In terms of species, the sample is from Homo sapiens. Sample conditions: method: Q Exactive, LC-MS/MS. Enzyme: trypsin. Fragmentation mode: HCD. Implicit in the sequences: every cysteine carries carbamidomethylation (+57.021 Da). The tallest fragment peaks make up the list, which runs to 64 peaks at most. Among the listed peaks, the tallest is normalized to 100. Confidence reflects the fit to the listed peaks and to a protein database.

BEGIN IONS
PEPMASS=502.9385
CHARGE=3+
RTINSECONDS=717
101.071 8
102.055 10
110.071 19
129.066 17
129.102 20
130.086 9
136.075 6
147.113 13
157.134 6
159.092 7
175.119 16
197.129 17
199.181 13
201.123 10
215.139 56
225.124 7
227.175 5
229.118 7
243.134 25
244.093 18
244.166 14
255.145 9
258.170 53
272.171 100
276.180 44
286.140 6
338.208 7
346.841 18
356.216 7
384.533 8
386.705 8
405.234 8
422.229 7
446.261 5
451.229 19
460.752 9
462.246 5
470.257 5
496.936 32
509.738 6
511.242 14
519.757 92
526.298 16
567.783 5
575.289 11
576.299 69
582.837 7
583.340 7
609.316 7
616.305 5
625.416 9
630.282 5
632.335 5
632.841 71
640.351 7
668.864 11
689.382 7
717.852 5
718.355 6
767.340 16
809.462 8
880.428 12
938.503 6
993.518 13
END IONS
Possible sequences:
1) ELLIHERGASEPR, almost certain
Formula: C64H107N21O21
Monoisotopic mass: 1505.7950 Da
Precursor error: -0.9 ppm
Explained intensity: 60%
Bond coverage: 9 of 12
Protein: Ubiquitin thioesterase otulin (OTULIN, Q96BN8)
Location: 67-79
Species: Homo sapiens
Stretches of unproven order: G8-E11
Assignments: 175.119 (y1 +R), 272.171 (y2 +P), 616.305 (y6), 386.705 (y7^2 +R), 451.229 (y8^2 +E), 519.757 (y9^2 +H), 576.299 (y10^2 +I), 384.533 (y10^3), 632.841 (y11^2 +L), 422.229 (y11^3), 689.382 (y12^2 +L), 243.134 (b2 +EL), 356.216 (b3 +L), 255.145 (y2-17), 511.242 (y9-17^2), 567.783 (y10-17^2), 225.124 (b2-18), 338.208 (b3-18), 609.316 (b11-18^2), 102.055 (a1), 215.139 (a2), 496.936 (parent-18^3), 101.071 (internal GA-28), 129.066 (internal GA), 199.181 (internal LL-28), 227.175 (internal LL), 110.071 (Imm-H)